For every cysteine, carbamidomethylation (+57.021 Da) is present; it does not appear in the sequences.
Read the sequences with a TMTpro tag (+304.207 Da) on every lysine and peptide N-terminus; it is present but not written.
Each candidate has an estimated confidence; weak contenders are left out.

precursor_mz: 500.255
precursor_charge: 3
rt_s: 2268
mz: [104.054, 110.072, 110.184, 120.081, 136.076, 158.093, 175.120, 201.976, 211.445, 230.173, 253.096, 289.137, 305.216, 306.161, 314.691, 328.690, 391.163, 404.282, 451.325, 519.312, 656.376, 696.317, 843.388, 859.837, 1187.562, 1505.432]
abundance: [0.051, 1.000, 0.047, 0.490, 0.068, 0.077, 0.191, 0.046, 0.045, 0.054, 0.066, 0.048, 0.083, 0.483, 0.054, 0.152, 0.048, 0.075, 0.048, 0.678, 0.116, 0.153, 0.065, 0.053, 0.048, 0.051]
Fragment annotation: imm. M = 104.054 | imm. H = 110.072 | imm. F = 120.081 | y(1)-NH3 = 158.093 | y(1) = 175.120 | internal DH = 253.096 | y(2)-NH3 = 289.137 | cleaved tag = 305.216 | y(2) = 306.161 | b(3) 2+ = 328.690 | internal GFAD = 391.163 | b(1) = 404.282 | b(2) = 519.312 | b(3) = 656.376 | y(6) = 696.317 | y(7) = 843.388
Leading candidate: VDHFGFADMR
Confidence: very high, 99%
Other possibilities: none close
Elemental formula: C61[13C]7H100N16[15N]2O18S | Bonds covered: 6 of 9 | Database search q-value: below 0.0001 | From protein: Lysosomal Pro-X carboxypeptidase (Prcp, Q7TMR0) | Protein's organism: Mus musculus | Observed mass: 1497.743 Da | Order taken from the database: G5-D8

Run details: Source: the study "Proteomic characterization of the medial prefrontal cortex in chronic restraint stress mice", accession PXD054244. Sample origin: Mus musculus. Sample conditions: material: medial prefrontal cortex. The proteins underwent trypsin digestion. MS used: Orbitrap Fusion Lumos.